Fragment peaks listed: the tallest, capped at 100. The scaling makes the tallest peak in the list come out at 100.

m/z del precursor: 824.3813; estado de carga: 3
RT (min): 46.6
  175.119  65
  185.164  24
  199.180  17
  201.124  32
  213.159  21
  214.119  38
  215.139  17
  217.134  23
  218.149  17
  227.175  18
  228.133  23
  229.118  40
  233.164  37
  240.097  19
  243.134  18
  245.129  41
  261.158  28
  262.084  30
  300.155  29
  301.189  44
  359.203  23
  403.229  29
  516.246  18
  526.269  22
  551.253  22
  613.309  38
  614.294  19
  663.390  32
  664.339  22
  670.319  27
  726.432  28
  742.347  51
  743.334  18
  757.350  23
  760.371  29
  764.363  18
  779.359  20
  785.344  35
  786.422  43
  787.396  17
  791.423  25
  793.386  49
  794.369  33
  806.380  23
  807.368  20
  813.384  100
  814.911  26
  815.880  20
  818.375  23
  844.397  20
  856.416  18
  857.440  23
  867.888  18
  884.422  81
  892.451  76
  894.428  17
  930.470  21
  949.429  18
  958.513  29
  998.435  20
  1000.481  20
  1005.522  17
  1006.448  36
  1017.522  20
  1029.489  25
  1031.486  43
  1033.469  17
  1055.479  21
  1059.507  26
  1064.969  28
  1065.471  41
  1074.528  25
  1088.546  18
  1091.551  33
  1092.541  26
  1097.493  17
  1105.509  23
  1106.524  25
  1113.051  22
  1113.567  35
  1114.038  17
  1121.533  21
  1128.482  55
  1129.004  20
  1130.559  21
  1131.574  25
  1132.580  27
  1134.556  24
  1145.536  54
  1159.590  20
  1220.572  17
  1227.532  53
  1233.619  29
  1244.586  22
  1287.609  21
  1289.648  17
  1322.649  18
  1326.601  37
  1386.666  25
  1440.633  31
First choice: LFEEEHPDMVVNFAAESHVDR 0.99
Modified residues: none; Elemental formula: C108H159N29O36S; Precursor error: -0.1 ppm; Backbone bonds with an ion: 12 of 20; Precursor neutral mass: 2470.122 Da; Residues the ladder does not order: L1-F2, E3-H6, P7-M9, H18-D20
Annotation: 175.119: y1; 233.164: a2; 261.158: b2; 516.246: y9^2+; 526.269: y4; 613.309: y5; 614.294: y11-NH3^2+; 742.347: y6; 757.350: a6; 785.344: b6; 794.369: b13^2+; 813.384: y7; 818.375: p-H2O^3+; 884.422: y8; 1031.486: y9; 1033.469: b18-NH3^2+; 1097.493: y19-NH3^2+; 1128.482: b9; 1145.536: y10; 1227.532: b10; 1244.586: y11; 1326.601: b11; 1440.633: b12

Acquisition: The digestion used trypsin.